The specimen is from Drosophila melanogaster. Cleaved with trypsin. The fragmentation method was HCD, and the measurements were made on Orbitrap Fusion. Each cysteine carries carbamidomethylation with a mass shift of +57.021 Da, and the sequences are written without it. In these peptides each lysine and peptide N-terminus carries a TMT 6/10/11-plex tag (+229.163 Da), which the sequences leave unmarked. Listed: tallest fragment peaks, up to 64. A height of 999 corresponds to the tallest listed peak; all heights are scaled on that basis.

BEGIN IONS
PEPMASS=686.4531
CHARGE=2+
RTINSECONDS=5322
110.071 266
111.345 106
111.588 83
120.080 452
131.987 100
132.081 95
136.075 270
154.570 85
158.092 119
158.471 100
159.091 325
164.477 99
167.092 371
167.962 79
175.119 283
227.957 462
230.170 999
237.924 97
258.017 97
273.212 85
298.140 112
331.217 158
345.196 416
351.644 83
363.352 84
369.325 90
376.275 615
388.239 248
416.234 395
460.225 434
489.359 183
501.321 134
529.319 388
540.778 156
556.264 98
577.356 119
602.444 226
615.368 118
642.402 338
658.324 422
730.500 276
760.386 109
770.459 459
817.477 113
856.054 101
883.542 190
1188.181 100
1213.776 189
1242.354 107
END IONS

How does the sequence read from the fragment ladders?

The neutral mass of the precursor (m/z 686.4531, 2+) is 1370.892 Da.

From the C-terminus, the y series, with water plus one proton (19.018) as its origin:
y1 376.275: +357.257 = K(+229.16)
y2 489.359: +113.084 = L/I
y3 602.444: +113.085 = L/I
y4 730.500: +128.056 = Q
Delta (MH+ - last y): 641.40 = residues not identified by this step

Reading the b ions from the N-terminus, with a proton (1.007) as the start:
b1 345.196: +344.189 = D with the terminal +229.16
b2 416.234: +71.038 = A
b3 529.319: +113.085 = L/I
b4 642.402: +113.083 = L/I
b5 770.459: +128.057 = Q
b6 883.542: +113.083 = L/I
Remaining mass between the last b ion and MH+ - H2O: 470.35 = a gap that may be K(+229.16) + L/I (this step gives no order)

matched_peptide = DALLQLLK; calculated_mass = 1370.890 Da. Note that the steps do not separate L from I.

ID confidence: 0.99
Matched peaks:
cleaved tag	230.170
b1	345.196
y1	376.275
a2	388.239
b2	416.234
y2	489.359
a3	501.321
b3	529.319
y3	602.444
b4	642.402
y4	730.500
b5	770.459
b6	883.542